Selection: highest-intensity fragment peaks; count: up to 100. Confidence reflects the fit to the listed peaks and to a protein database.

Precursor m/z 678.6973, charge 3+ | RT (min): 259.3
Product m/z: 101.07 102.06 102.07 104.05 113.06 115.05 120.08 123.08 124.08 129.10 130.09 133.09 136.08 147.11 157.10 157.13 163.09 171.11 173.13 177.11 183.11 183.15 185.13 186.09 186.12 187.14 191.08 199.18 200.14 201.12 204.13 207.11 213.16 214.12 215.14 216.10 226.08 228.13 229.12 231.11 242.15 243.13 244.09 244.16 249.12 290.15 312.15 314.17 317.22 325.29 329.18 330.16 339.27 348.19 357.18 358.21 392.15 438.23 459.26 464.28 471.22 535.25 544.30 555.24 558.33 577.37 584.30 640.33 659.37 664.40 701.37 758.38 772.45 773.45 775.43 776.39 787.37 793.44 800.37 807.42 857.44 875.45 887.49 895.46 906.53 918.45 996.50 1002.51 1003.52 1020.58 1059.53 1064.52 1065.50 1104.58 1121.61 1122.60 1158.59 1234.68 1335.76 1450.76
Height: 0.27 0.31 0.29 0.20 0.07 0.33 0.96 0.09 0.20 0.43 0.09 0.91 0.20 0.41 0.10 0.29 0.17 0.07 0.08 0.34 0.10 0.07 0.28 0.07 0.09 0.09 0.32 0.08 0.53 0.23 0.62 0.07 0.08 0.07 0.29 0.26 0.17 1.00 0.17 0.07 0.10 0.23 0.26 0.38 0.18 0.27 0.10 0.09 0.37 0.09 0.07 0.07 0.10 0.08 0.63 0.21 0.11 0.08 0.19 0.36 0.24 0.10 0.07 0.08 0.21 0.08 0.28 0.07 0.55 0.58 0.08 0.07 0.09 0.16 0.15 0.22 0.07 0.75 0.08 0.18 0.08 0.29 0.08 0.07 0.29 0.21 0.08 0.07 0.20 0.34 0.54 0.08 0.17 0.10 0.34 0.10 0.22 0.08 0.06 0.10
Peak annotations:
| m/z | ion |
|---|---|
| 102.06 | immonium E |
| 115.05 | b1 |
| 120.08 | immonium F |
| 129.10 | y1-18 |
| 130.09 | y1-17 |
| 147.11 | y1 |
| 171.11 | int(LG) |
| 173.13 | int(SL-28) |
| 183.11 | int(SL-18) |
| 186.12 | y2-18 |
| 187.14 | int(TL-28) |
| 200.14 | a2 |
| 201.12 | int(SL) |
| 204.13 | y2 |
| 215.14 | int(TL) |
| 216.10 | int(TN) |
| 226.08 | int(EN-18) |
| 228.13 | b2 |
| 229.12 | int(ID) |
| 243.13 | int(IE) |
| 244.09 | int(EN) |
| 312.15 | int(IDT-18) |
| 317.22 | y3 |
| 329.18 | a3 |
| 330.16 | int(IDT) |
| 348.19 | int(SLF) |
| 357.18 | b3 |
| 464.28 | y4 |
| 471.22 | b4 |
| 577.37 | y5 |
| 584.30 | b5 |
| 659.37 | y12-18^2+ |
| 664.40 | y6 |
| 775.43 | y7-18 |
| 793.44 | y7 |
| 800.37 | b7 |
| 895.46 | b8-18 |
| 906.53 | y8 |
| 996.50 | b9-18 |
| 1020.58 | y9 |
| 1104.58 | y10-17 |
| 1121.61 | y10 |
| 1234.68 | y11 |
| 1335.76 | y12 |
| 1450.76 | y13 |
Proposed peptides:
#1 [+43.0058]-AIENIDTLTNLESLFLGK, probability 0.99
PTMs: carbamylation on the N-terminus
Chemical formula: C90H148N22O31
Calculated monoisotopic mass: 2033.0681 Da
Mass error: +1.0 ppm
Protein match: Protein phosphatase 1 regulatory subunit 7 (PPP1R7, Q15435)
Location: 200-217
Neutral mass: 2033.070 Da
Order taken from the database: none

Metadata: The analysed material came from Homo sapiens. Recorded for this sample: material: primary fallopian tube epithelial cells. The sample was digested using trypsin. MS/MS fragmentation: HCD.